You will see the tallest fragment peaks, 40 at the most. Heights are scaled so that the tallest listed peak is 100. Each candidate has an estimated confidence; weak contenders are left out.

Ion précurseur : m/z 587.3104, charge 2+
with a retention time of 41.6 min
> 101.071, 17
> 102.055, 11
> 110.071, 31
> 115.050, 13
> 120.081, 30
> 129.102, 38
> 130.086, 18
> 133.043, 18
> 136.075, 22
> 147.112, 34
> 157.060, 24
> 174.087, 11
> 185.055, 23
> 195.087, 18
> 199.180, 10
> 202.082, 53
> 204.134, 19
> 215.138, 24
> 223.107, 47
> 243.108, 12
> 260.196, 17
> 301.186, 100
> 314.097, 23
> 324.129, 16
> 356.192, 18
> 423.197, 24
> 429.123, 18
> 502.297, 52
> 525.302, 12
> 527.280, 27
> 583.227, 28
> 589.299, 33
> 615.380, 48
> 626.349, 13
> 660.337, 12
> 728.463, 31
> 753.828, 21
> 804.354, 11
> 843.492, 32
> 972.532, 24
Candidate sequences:
* SNEDLINQLK | 99%
Modifications: none | Calculated mass: 1172.6037 Da | Backbone bonds with an ion: 7 of 9 | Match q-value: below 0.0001 | From protein: Protein-L-isoaspartate O-methyltransferase (LOC116293416, A0A6P8HNT2) | Measured neutral mass: 1172.606 Da | Order not shown by the fragments: S1-N2, N7-Q8
Peaks accounted for:
202.082 b2
502.297 y4
615.380 y5
129.102 y1-H2O
147.112 y1
843.492 y7
728.463 y6
972.532 y8
185.055 b2-NH3
314.097 b3-NH3
429.123 b4-NH3
356.192 INQ internal
130.086 y1-NH3
101.071 immonium Q
260.196 y2
174.087 a2
102.055 immonium E

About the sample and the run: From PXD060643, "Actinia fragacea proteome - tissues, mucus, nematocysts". The sample under study is from Actinia fragacea. The sample: material: nematocysts; extract: SDT buffer protein extract, trypsin digest. Enzymatic digestion was performed using trypsin. The experiment used Q Exactive HF as its mass spectrometer.